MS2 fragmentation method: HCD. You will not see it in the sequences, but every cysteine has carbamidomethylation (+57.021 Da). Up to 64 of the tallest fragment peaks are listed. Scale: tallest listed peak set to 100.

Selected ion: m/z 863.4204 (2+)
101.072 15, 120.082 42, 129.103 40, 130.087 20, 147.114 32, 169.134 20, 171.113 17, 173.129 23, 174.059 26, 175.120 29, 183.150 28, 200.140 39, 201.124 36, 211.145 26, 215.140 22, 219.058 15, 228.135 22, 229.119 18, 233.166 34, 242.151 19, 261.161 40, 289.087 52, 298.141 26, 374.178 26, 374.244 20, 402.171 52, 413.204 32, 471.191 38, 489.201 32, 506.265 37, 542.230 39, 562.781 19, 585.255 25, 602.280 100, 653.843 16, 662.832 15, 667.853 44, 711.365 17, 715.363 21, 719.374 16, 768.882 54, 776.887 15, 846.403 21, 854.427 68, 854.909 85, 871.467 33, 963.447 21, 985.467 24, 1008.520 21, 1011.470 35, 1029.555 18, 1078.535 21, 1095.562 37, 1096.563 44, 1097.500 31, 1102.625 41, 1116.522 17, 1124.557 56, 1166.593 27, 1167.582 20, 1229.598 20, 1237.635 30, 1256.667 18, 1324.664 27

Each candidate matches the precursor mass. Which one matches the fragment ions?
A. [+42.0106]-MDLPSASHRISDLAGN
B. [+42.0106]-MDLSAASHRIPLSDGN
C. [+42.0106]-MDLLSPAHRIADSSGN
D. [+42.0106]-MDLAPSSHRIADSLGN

Best fit: B
Matched b and y ions: 8 for A, 21 for B, 11 for C and 8 for D.

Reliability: secure, 99%
Peaks accounted for: y6 602.280, precursor-17(2+) 854.909, b10 1124.557, b14(2+) 768.882, b2 289.087, b3 402.171, a10 1096.563, b12(2+) 667.853, b5-18 542.230, b4-18 471.191, y10 1095.562, int. LS 201.124, b9 1011.470, y8 871.467, int. PLSD 413.204, b4 489.201, y12 1237.635, int. IP-28 183.150, y13 1324.664, y11 1166.593, a3 374.178, b1 174.059, int. IP 211.145, y6-17 585.255, int. LS-28 173.129, y9 1008.520, y7 715.363, y10-17 1078.535, b10(2+) 562.781, int. DL 229.119, b13(2+) 711.365, y14(2+) 719.374, y13(2+) 662.832, y15(2+) 776.887